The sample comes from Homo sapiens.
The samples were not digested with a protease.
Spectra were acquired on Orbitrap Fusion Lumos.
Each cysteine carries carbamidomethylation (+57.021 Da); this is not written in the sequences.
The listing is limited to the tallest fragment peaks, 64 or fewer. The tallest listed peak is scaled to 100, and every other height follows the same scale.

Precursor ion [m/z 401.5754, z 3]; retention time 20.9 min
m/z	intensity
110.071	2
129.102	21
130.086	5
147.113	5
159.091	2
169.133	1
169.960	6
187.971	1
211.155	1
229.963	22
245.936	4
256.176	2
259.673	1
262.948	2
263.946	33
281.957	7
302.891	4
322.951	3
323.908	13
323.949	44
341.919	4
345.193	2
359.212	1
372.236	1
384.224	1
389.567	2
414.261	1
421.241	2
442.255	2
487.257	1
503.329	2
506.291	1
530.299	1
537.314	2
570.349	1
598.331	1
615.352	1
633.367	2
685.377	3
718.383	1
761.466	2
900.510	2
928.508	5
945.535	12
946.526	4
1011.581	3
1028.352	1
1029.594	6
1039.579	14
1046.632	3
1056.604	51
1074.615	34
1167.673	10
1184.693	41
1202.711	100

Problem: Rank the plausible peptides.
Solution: RVWKDRSKK
Certainty: confident

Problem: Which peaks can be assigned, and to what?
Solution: y1-18 (129.102) | y1-17 (130.086) | y1 (147.113) | immonium W (159.091) | b2 (256.176) | y4(2+) (259.673) | int. RSK (372.236) | a3 (414.261) | b6(2+) (421.241) | b3 (442.255) | int. KDRS (487.257) | b4 (570.349) | y5-18 (615.352) | y5 (633.367) | b5 (685.377) | y6 (761.466) | a7 (900.510) | b7 (928.508) | b8-17 (1039.579) | b8 (1056.604) | parent (1202.711)